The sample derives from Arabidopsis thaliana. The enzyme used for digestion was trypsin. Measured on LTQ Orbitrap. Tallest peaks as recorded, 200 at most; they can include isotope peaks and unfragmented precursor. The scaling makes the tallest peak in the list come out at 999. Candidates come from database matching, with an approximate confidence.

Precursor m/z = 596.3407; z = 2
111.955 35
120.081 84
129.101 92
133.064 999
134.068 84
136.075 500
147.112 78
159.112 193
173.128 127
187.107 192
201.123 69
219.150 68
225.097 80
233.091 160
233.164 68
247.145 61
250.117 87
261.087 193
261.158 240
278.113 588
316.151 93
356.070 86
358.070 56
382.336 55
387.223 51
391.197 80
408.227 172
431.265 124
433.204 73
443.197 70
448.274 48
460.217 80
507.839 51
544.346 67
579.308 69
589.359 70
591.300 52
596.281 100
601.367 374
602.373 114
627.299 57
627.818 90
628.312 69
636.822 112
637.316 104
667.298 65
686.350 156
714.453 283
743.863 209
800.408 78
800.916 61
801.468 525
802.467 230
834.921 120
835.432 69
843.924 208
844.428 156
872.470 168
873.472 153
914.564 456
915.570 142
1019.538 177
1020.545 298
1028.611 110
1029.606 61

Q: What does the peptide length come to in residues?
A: The peptide is 11 residues long.

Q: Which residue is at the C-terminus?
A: Lysine, K.

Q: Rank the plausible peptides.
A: YNLSLGLGLNK
Assignment confidence: 99%
Not ruled out: none found

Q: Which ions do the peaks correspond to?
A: 278.113 [b2]; 136.075 [immonium Y]; 914.564 [y9]; 601.367 [y6]; 714.453 [y7]; 261.158 [y2]; 261.087 [b2-NH3]; 915.570 [y9+i]; 173.128 [int LS-CO]; 431.265 [y4]; 602.373 [y6+i]; 1028.611 [y10]; 129.101 [y1-H2O]; 250.117 [a2]; 391.197 [b3]; 460.217 [b4-H2O]; 147.112 [y1]; 201.123 [int LS]; 544.346 [y5]; 1029.606 [y10+i]

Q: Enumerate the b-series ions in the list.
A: b2 and b3.

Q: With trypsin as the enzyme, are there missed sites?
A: Missed cleavages: none.

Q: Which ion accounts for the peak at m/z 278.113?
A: m/z 278.113 = b2; the first 2 residues (YN), charge 1+.

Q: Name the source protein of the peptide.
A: Serine--glyoxylate aminotransferase (AGT1, Q56YA5), residues 330 to 340; it is shared, with other genes numbering 1.